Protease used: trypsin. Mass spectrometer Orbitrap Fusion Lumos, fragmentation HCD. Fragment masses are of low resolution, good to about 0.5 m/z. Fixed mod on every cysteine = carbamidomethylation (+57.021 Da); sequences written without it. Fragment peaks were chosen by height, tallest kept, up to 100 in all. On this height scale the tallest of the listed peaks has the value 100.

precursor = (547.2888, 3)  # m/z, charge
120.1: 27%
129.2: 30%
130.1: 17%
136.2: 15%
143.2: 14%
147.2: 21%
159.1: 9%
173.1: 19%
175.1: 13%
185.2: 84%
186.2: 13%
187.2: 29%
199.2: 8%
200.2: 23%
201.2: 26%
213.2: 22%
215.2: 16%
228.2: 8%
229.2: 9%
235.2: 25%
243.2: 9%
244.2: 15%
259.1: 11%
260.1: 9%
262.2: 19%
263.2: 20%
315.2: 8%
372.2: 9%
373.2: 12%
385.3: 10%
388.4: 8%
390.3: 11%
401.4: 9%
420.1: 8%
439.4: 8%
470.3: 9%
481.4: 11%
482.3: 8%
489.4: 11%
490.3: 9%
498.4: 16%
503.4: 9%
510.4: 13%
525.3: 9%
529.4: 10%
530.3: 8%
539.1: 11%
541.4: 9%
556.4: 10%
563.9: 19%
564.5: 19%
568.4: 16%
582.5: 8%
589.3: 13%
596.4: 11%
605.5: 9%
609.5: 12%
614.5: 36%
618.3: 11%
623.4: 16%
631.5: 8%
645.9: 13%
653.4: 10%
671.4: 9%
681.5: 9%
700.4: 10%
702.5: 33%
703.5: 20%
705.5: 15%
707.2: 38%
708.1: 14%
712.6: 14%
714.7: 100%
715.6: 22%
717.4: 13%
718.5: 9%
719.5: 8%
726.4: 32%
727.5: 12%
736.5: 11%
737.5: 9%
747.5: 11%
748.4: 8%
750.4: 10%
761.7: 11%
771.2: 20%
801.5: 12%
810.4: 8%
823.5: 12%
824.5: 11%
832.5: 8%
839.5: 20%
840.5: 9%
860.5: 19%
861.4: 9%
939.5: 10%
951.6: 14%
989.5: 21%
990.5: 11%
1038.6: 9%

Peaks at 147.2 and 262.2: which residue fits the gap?
gap=115.0; residue=aspartate (D); residue mass=115.0

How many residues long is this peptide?
14 residues in total.

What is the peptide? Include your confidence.
VISLTHELEEVQDK - very high, 99%

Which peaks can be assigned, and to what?
y1-H2O (129.2), y1 (147.2), a2 (185.2), b2 (213.2), y2-H2O (244.2), y2 (262.2), y3-H2O (372.2), y3-NH3 (373.2), y3 (390.3), y4 (489.4), y9(2+) (563.9), y10(2+) (614.5), y5 (618.3), y12(2+) (714.7), y6 or b13(2+) (747.5), y13(2+) (771.2), y7 (860.5), y7 M+1 (861.4), y8 (989.5), y8 M+1 (990.5)

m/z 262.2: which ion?
You are looking at y2 at m/z 262.2, which corresponds to the last 2 residues (DK), charge 1+.

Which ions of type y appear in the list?
y1, y2, y3, y4, y5, y7, y8, y9, y10, y12 and y13.